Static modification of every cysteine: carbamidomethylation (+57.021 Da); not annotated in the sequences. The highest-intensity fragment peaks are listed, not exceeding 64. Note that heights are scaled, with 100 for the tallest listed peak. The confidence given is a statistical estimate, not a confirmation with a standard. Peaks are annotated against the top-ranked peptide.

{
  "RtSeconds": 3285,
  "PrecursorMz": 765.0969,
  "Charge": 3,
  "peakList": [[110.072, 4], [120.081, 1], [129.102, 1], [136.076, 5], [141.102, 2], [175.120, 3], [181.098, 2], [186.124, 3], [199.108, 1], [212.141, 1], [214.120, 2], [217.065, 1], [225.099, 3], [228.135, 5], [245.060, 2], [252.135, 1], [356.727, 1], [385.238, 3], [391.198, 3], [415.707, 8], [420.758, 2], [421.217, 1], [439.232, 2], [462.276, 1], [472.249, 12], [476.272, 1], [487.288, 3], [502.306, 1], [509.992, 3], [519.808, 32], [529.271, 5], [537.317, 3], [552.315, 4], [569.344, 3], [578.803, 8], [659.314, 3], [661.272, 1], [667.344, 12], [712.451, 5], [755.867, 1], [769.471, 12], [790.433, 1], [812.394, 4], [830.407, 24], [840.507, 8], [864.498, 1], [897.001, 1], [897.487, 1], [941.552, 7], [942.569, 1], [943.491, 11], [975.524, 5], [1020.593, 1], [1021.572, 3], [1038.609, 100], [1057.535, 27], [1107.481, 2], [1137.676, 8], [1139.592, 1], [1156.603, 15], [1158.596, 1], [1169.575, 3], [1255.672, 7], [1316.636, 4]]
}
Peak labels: 175.120 -> y1, 502.306 -> y4, 712.451 -> y6, 356.727 -> y6(2+), 769.471 -> y7, 385.238 -> y7(2+), 840.507 -> y8, 420.758 -> y8(2+), 941.552 -> y9, 1038.609 -> y10, 519.808 -> y10(2+), 1137.676 -> y11, 569.344 -> y11(2+), 225.099 -> b2, 439.232 -> b4, 552.315 -> b5, 667.344 -> b6, 830.407 -> b7, 415.707 -> b7(2+), 943.491 -> b8, 472.249 -> b8(2+), 1057.535 -> b9, 529.271 -> b9(2+), 1156.603 -> b10, 578.803 -> b10(2+), 1255.672 -> b11, 462.276 -> y9-18(2+), 1020.593 -> y10-18, 421.217 -> b4-18, 812.394 -> b7-18, 181.098 -> internal PT-18, 186.124 -> internal NV-28, 199.108 -> internal PT, 214.120 -> internal NV, 228.135 -> internal IN, 391.198 -> internal YIN, 110.072 -> immonium H, 136.076 -> immonium Y
Likeliest peptide: HSTILDYINVVPTAGPLAQKR
Chance of being right: 99%
Modifications: none | Backbone bonds with an ion: 15 of 20 | Protein's organism: Homo sapiens

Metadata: Sampled organism(s): Homo sapiens. Proteolytic enzyme: trypsin. Fragmentation mode: HCD.